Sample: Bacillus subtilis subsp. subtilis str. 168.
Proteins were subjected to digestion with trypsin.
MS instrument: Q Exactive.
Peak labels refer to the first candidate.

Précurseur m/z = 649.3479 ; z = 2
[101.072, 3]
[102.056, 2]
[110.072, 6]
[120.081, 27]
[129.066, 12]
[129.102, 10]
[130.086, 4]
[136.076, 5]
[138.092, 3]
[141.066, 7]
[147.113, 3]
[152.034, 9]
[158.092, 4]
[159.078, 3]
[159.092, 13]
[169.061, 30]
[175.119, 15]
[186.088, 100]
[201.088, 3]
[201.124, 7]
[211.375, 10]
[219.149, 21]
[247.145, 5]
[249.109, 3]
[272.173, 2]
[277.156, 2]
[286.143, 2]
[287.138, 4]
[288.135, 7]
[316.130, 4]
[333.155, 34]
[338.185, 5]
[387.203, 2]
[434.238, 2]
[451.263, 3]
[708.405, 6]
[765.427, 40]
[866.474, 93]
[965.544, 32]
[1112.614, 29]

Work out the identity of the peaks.
y1 = 175.119 | y2 = 338.185 | y3 = 451.263 | y6 = 708.405 | y7 = 765.427 | y8 = 866.474 | y9 = 965.544 | y10 = 1112.614 | b2 = 186.088 | b3 = 333.155 | y3-NH3 = 434.238 | b2-NH3 = 169.061 | b3-NH3 = 316.130 | a2 = 158.092 | TG-H2O internal = 141.066 | TG internal = 159.078 | VT internal = 201.124 | FV-CO internal = 219.149 | FV internal = 247.145 | LY internal = 277.156 | immonium Q = 101.072 | immonium F = 120.081 | immonium Y = 136.076

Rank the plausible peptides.
GQFVTGGSILYR [99%]

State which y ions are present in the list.
y1, y2, y3, y6, y7, y8, y9 and y10.

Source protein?
Large ribosomal subunit protein bL27 (rpmA, P05657), residues 36 to 47.

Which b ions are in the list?
b2 and b3.

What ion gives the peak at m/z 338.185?
The annotation at m/z 338.185 is y2, which stands for the last 2 residues (YR), charge 1+.